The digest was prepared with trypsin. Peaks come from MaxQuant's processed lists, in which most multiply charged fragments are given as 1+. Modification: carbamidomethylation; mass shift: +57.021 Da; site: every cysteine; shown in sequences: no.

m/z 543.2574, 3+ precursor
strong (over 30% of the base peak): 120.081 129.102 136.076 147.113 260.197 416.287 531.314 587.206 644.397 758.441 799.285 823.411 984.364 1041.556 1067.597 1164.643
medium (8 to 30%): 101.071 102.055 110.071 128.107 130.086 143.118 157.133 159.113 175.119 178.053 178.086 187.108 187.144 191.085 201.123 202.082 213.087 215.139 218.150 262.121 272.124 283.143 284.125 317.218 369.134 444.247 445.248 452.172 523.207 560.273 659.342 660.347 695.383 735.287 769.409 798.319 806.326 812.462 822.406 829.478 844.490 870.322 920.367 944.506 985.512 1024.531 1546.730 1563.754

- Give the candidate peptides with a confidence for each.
  M[+15.9949]ACHAPDANIDGVLK, high, 98%

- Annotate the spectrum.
  * 147.11 = y1
* 260.20 = y2
* 416.29 = y4
* 531.31 = y5
* 644.40 = y6
* 758.44 = y7
* 829.48 = y8
* 944.51 = y9
* 1041.56 = y10
* 587.21 = b5
* 799.29 = b7
* 870.32 = b8
* 984.36 = b9
* 129.10 = y1-H2O
* 130.09 = y1-NH3
* 1024.53 = y10-NH3
* 452.17 = b4-CH4SO
* 523.21 = b5-CH4SO
* 735.29 = b7-CH4SO
* 806.33 = b8-CH4SO
* 920.37 = b9-CH4SO
* 191.09 = a2
* 272.12 = internal DGV
* 284.13 = internal APD
* 369.13 = internal ACH
* 110.07 = immonium H